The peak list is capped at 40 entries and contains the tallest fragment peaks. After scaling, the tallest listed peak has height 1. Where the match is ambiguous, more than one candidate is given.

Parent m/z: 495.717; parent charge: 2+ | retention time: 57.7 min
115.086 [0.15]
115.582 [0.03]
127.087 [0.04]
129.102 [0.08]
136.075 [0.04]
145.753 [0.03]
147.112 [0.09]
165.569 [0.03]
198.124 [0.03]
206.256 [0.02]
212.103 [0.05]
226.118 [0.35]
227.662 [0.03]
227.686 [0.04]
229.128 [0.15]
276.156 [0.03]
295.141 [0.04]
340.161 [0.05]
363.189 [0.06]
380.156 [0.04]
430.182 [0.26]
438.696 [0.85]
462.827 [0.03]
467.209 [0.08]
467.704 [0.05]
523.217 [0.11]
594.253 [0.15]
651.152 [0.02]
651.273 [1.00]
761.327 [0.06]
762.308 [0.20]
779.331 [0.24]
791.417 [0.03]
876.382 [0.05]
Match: GGPQGAC(+57.02)SEK
ID confidence: almost certain, 99%
Mods: carbamidomethylation on C7; Molecular formula: C38H63N13O16S; Monoisotopic mass: 989.4236 Da; Intensity explained: 84%; Source protein: Marginal zone B- and B1-cell-specific protein (MZB1, Q8WU39); Location: 172-181; Neutral mass: 989.419 Da
Explained peaks: 651.273 = y(6), 438.696 = y(8)++, 226.118 = int. PQ, 430.182 = y(8)-NH3++, 779.331 = y(7), 762.308 = y(7)-NH3, 594.253 = y(5), 523.217 = y(4), 147.112 = y(1), 467.209 = y(9)++, 129.102 = y(1)-H2O, 363.189 = y(3), 761.327 = y(7)-H2O, 212.103 = b(3), 340.161 = b(4), 876.382 = y(8), 380.156 = b(5)-NH3, 276.156 = y(2), 198.124 = int. PQ-CO

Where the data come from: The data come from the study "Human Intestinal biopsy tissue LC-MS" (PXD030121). Taxon: Homo sapiens. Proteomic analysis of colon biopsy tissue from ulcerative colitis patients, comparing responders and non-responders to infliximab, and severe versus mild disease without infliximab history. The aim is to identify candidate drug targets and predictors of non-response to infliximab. Recorded for this sample: material: colon biopsy tissue; clinical group: severe ulcerative colitis; treatment: none (no infliximab history). Enzyme: trypsin. Spectra were recorded on Orbitrap Exploris 480 using HCD fragmentation.